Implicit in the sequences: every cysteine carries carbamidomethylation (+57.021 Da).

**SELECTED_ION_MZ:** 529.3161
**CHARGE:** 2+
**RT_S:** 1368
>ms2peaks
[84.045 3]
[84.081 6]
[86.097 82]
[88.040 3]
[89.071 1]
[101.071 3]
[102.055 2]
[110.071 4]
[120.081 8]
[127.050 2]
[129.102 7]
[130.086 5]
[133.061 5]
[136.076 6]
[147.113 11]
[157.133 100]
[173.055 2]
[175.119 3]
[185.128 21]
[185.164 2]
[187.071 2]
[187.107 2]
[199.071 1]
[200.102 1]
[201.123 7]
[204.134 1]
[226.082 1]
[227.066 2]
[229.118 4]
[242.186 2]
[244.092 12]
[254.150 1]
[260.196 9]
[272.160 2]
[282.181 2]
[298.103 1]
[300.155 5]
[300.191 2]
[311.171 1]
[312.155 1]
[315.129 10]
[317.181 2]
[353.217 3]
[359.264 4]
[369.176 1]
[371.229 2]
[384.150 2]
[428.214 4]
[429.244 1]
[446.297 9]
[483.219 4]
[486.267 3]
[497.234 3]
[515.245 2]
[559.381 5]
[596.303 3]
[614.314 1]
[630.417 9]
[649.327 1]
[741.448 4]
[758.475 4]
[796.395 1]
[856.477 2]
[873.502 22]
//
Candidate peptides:
1. AIDQALSVLK (prob. 99%)
Modifications: none; Calculated monoisotopic mass: 1056.6179 Da; Precursor error: -0.2 ppm; Explained intensity: 83%; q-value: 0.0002; Protein: Amidohydrolase family (COPRO5265_1117, B5Y9H8); Species: Coprothermobacter proteolyticus; Order not fixed by the main ion series: A1-I2
Assigned peaks: y1 = 147.113, y2 = 260.196, y3 = 359.264, y4 = 446.297, y5 = 559.381, y6 = 630.417, y7 = 758.475, y8 = 873.502, b2 = 185.128, b3 = 300.155, b4 = 428.214, y1-H2O = 129.102, y1-NH3 = 130.086, y2-H2O = 242.186, y7-NH3 = 741.448, y7-NH3++ = 371.229, y8-NH3 = 856.477, a2 = 157.133, a3 = 272.160, internal SV = 187.107, internal QA = 200.102, internal LS = 201.123, internal ID = 229.118, internal DQ = 244.092, internal LSV-H2O = 282.181, internal LSV = 300.191, internal DQA = 315.129, immonium Q-NH3 = 84.045, immonium K-NH3 = 84.081, immonium L/I = 86.097, immonium D = 88.040, immonium Q = 101.071

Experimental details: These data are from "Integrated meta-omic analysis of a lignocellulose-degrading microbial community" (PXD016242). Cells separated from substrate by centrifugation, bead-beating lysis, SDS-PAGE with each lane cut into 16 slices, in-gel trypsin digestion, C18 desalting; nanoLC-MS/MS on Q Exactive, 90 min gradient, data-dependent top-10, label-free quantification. The sample: organism: SEM1b microbial consortium (Ruminiclostridium thermocellum, Coprothermobacter proteolyticus, Methanothermobacter thermautotrophicus and others); material: cells from culture; medium: spruce cellulose medium; time: 18 h. The protein sample was treated with trypsin for digestion. How were the spectra acquired? On Q Exactive, using HCD.